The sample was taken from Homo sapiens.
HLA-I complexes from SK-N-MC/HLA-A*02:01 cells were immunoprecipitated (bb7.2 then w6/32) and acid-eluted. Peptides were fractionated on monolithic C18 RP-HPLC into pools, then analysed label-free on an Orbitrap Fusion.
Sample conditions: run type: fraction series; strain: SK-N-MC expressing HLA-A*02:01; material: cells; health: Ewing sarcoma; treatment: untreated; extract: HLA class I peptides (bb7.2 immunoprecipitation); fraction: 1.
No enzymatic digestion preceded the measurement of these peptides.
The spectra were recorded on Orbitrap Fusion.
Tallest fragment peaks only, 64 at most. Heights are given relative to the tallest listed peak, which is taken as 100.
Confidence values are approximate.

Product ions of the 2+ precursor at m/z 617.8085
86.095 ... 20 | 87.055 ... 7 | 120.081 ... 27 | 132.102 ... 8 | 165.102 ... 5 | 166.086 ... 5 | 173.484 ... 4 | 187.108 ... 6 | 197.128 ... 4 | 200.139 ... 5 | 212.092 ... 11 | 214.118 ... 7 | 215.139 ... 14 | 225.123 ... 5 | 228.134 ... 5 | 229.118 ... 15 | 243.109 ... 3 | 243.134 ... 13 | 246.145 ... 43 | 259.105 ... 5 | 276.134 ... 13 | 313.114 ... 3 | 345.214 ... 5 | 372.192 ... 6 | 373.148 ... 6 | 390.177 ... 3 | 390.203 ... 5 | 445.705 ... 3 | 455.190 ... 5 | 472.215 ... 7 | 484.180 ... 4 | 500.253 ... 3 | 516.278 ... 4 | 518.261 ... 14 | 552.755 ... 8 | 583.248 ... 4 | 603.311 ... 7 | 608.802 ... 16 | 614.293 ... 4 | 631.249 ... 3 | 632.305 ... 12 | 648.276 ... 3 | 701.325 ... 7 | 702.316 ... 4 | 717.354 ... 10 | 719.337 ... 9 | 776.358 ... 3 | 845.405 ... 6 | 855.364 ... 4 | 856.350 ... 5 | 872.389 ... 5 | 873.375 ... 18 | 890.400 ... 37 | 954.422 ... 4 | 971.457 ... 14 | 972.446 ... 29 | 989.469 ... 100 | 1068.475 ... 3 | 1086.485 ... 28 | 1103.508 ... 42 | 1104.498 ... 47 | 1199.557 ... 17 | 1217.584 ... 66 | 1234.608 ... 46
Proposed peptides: {"ELFQNSGNVNL": "firm"}
PTMs: none | Molecular formula: C53H83N15O19 | Precursor mass error: +2.8 ppm | Explained intensity: 74% | Bonds covered: 9 of 10 | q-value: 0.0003 | Source protein: Eukaryotic translation initiation factor 2-alpha kinase 1 (EIF2AK1, Q9BQI3)
Assignments:
86.095 ... 20 [immonium L/I] | 87.055 ... 7 [immonium N] | 120.081 ... 27 [immonium F] | 132.102 ... 8 [y1] | 165.102 ... 5 [none] | 166.086 ... 5 [none] | 173.484 ... 4 [none] | 187.108 ... 6 [none] | 197.128 ... 4 [none] | 200.139 ... 5 [none] | 212.092 ... 11 [none] | 214.118 ... 7 [int. NV] | 215.139 ... 14 [a2] | 225.123 ... 5 [b2-H2O] | 228.134 ... 5 [y2-H2O] | 229.118 ... 15 [y2-NH3] | 243.109 ... 3 [int. QN] | 243.134 ... 13 [b2] | 246.145 ... 43 [y2] | 259.105 ... 5 [int. NSG] | 276.134 ... 13 [int. FQ] | 313.114 ... 3 [none] | 345.214 ... 5 [y3] | 372.192 ... 6 [b3-H2O] | 373.148 ... 6 [int. NSGN] | 390.177 ... 3 [int. FQN] | 390.203 ... 5 [b3] | 445.705 ... 3 [none] | 455.190 ... 5 [none] | 472.215 ... 7 [none] | 484.180 ... 4 [none] | 500.253 ... 3 [b4-H2O] | 516.278 ... 4 [y5] | 518.261 ... 14 [b4] | 552.755 ... 8 [none] | 583.248 ... 4 [none] | 603.311 ... 7 [y6] | 608.802 ... 16 [p-H2O++] | 614.293 ... 4 [b5-H2O] | 631.249 ... 3 [none] | 632.305 ... 12 [b5] | 648.276 ... 3 [none] | 701.325 ... 7 [b6-H2O] | 702.316 ... 4 [b6-NH3] | 717.354 ... 10 [y7] | 719.337 ... 9 [b6] | 776.358 ... 3 [b7] | 845.405 ... 6 [y8] | 855.364 ... 4 [none] | 856.350 ... 5 [none] | 872.389 ... 5 [b8-H2O] | 873.375 ... 18 [b8-NH3] | 890.400 ... 37 [b8] | 954.422 ... 4 [none] | 971.457 ... 14 [b9-H2O] | 972.446 ... 29 [b9-NH3] | 989.469 ... 100 [b9] | 1068.475 ... 3 [none] | 1086.485 ... 28 [b10-NH3] | 1103.508 ... 42 [b10] | 1104.498 ... 47 [none] | 1199.557 ... 17 [none] | 1217.584 ... 66 [none] | 1234.608 ... 46 [p]